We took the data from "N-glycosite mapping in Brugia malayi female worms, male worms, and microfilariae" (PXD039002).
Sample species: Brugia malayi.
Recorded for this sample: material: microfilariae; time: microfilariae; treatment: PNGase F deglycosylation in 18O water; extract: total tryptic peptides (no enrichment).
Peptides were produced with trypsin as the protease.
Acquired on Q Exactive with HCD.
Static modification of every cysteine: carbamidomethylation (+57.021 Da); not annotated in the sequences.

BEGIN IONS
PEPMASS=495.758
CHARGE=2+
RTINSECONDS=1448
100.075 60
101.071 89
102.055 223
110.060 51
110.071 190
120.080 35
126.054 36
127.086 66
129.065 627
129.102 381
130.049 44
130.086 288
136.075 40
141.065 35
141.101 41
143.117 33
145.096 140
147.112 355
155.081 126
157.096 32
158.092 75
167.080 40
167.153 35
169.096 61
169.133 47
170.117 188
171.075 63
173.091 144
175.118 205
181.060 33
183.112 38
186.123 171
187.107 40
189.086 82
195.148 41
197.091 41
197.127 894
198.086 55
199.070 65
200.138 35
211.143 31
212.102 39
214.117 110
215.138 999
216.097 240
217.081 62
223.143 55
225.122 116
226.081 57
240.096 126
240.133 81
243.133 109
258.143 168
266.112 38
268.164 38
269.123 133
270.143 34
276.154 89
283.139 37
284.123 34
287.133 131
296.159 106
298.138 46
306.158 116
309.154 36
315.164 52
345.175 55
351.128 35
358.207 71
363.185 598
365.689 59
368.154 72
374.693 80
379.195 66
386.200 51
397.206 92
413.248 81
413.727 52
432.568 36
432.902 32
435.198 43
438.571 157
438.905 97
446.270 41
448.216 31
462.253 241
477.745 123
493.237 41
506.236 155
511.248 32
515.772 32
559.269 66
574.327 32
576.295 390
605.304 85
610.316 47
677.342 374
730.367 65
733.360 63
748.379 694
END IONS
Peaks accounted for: 102.055 = a_1, 129.102 = y_1-H2O, 130.086 = y_1-NH3, 145.096 = internal-AT-CO, 147.112 = y_1, 155.081 = internal-AT-H2O, 169.096 = internal-VS-H2O, 173.091 = internal-AT, 186.123 = internal-NV-CO, 187.107 = internal-VS, 189.086 = internal-SE-CO, 198.086 = internal-TN-H2O, 199.070 = internal-SE-H2O, 214.117 = internal-NV, 215.138 = a_2, 216.097 = internal-TN, 217.081 = internal-SE, 225.122 = b_2-H2O, 243.133 = b_2, 258.143 = y_2-H2O, 269.123 = internal-ATN-H2O, 276.154 = y_2, 287.133 = internal-ATN, 296.159 = b_3-H2O, 315.164 = internal-TNV, 345.175 = y_3-H2O, 363.185 = y_3, 365.689 = y_7-H2O 2+, 374.693 = y_7 2+, 386.200 = internal-ATNV, 397.206 = b_4-H2O, 462.253 = y_4, 511.248 = b_5-H2O, 559.269 = y_5-NH3, 576.295 = y_5, 610.316 = b_6-H2O, 677.342 = y_6, 730.367 = y_7-H2O, 748.379 = y_7
First choice: EIATNVSEK
Match confidence: 99%
Lower-ranked matches: none
Elemental formula: C41H71N11O17
Explained intensity: 58%
Cleavages seen: 7 of 8
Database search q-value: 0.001
Source protein: Bm12920 (Bm1_49345, A0A1I9G623)
Species: Brugia malayi
Neutral mass: 989.501 Da
Order taken from the database: E1-I2